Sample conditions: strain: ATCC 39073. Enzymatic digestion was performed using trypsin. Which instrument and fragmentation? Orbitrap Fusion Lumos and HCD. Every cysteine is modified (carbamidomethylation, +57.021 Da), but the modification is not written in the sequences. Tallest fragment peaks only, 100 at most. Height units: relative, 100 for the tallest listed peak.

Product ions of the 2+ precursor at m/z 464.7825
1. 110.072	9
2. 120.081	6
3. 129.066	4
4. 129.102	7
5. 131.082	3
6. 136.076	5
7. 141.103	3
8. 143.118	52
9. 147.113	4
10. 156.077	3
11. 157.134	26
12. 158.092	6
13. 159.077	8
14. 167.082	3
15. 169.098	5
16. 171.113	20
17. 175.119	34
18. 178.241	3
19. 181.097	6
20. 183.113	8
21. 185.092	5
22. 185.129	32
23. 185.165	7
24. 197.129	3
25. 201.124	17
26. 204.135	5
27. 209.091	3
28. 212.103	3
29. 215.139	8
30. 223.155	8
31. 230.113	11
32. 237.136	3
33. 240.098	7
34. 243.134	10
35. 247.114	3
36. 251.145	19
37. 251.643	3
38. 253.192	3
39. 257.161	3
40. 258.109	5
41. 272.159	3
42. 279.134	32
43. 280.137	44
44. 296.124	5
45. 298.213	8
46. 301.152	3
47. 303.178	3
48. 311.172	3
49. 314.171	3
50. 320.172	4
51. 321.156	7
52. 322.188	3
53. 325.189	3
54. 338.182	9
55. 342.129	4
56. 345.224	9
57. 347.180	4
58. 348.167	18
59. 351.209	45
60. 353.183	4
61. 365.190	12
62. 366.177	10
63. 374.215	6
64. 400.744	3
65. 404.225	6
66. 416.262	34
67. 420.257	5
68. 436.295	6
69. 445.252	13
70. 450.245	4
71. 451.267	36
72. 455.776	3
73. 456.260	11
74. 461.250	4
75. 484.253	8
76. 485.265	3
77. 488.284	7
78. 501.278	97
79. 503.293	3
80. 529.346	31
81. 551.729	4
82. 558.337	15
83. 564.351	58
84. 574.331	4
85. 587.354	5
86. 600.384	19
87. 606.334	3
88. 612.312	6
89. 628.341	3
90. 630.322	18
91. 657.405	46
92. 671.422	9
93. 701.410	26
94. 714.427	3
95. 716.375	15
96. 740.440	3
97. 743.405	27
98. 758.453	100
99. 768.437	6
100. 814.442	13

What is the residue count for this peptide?
10 amino acid residues.

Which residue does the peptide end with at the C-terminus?
That is arginine (R).

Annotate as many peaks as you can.
175.119 [y1], 345.224 [y3], 416.262 [y4], 529.346 [y5], 600.384 [y6], 657.405 [y7], 758.453 [y8], 171.113 [b2], 272.159 [b3], 158.092 [y1-NH3], 257.161 [y2-NH3], 740.440 [y8-H2O], 420.257 [y9-H2O^2], 311.172 [b4-H2O], 143.118 [a2], 455.776 [p-H2O^2], 212.103 [int TGA-H2O], 230.113 [int TGA]

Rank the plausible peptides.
{"AVTGAIAAVR": "99%"}
Probable second peptide in the scan: EQILAAAGR (2+, m/z 464.76): 258.109 [b2], 303.178 [y3], 374.215 [y4], 445.252 [y5], 558.337 [y6], 671.422 [y7]